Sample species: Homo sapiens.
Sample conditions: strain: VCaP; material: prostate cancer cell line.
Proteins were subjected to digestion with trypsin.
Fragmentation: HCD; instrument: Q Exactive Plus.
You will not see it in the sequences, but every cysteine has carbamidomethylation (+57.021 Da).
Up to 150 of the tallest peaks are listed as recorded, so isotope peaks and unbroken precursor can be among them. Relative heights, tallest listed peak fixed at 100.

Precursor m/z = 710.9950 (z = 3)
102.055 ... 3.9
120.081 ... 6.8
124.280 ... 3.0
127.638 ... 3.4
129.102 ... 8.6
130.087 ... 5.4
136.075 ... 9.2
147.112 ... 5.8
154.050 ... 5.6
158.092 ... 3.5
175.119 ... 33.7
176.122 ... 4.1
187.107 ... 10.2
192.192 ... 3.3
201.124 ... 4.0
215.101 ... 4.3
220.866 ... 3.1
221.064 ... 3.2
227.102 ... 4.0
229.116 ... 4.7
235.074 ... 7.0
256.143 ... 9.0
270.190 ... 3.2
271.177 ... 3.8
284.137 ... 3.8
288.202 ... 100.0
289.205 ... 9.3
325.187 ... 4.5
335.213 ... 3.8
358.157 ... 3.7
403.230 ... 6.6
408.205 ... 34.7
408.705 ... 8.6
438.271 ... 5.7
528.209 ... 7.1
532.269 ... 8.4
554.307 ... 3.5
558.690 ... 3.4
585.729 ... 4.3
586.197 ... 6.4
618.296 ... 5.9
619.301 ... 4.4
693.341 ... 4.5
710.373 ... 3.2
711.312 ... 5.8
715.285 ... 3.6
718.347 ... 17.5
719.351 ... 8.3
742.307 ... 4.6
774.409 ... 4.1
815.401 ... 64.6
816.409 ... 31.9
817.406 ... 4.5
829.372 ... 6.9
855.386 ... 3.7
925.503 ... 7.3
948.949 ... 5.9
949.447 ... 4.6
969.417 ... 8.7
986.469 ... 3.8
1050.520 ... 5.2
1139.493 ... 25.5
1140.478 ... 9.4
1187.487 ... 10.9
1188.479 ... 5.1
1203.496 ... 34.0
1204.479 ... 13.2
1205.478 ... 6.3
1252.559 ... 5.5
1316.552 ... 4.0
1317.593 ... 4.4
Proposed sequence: SM(ox)NLRPEEDDIPWEDLR - 99%
PTMs: oxidation on M2; Molecular formula: C90H139N25O33S; Precursor mass error: -2.6 ppm; Share of listed intensity explained: 70%; Observed mass: 2129.963 Da; Residues the ladder does not order: S1-M2, N3-R5, P6-D10
Fragment ions: y2 288.202, y6 815.401, y6²⁺ 408.205, b10 1203.496, y1 175.119, y6 iso1 816.409, b10-CH4SO 1139.493, y5 718.347, y2 iso1 289.205, int PW-CO 256.143, y6²⁺ iso1 408.705, y4 532.269, y5 iso1 719.351, int PWED 528.209, b2 235.074, y3 403.230, int PEEDD 586.197, b5 618.296, y15²⁺ 948.949, int DI 229.116, y15²⁺ iso1 949.447, y6 iso2 817.406, b5 iso1 619.301, y1 iso1 176.122, int DI-CO 201.124, b11 1316.552, int PE 227.102, imm E 102.055, y2-NH3 271.177, int PW 284.137, int EDL 358.157, y1-NH3 158.092, b5-CH4SO 554.307, y2-H2O 270.190